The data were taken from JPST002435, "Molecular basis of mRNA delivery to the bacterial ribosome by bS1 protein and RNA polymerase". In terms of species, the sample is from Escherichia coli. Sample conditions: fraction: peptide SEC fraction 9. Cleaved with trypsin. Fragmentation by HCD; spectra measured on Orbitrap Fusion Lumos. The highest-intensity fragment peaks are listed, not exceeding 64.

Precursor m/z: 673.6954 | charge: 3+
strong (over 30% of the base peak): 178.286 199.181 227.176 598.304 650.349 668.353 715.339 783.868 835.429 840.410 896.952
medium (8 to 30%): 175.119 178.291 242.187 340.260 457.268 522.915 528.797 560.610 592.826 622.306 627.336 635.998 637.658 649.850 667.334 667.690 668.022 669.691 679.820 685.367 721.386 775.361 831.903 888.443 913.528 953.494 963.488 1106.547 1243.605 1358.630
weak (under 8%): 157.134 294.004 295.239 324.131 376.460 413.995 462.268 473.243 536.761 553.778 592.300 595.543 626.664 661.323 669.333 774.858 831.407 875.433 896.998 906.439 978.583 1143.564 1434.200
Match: ILILHADHE(+14.02)QNASTSTVR (prob. 90%)
Chemical formula: C86H143N27O29
Theoretical neutral mass: 2018.0545 Da
Precursor mass error: +4.9 ppm
Matched intensity: 77%
Bond coverage: 14 of 17
Organism: Escherichia coli
Matched peaks:
y(14)^2+ 783.87
y(15)^2+ 840.41
y(16)^2+ 896.95
b(2) 227.18
y(6) 650.35
a(2) 199.18
y(13)^2+ 715.34
y(16)^3+ 598.30
prec-17^3+ isotope 668.35
y(8) 835.43
b(3) 340.26
prec-17^3+ 668.02
y(15)^3+ 560.61
b(10)^2+ 592.83
y(9) 963.49
y(7) 721.39
b(8) 913.53
y(17)^3+ 636.00
b(12)^2+ 685.37
b(9)^2+ 528.80
y(10) 1106.55
y(17)^2+ 953.49
y(11)^2+ 622.31
prec-18^3+ 667.69
b(8)^2+ 457.27
y(1) 175.12
y(15)-17^2+ 831.90
b(11)^2+ 649.85
y(12) 1358.63
y(16)-17^2+ 888.44
y(11) 1243.61
y(14)-17^2+ 775.36
y(12)^2+ 679.82
y(4) 462.27
y(9)-18^2+ 473.24
y(10)^2+ 553.78
HAD internal 324.13
y(15)-18^2+ 831.41
y(14)-18^2+ 774.86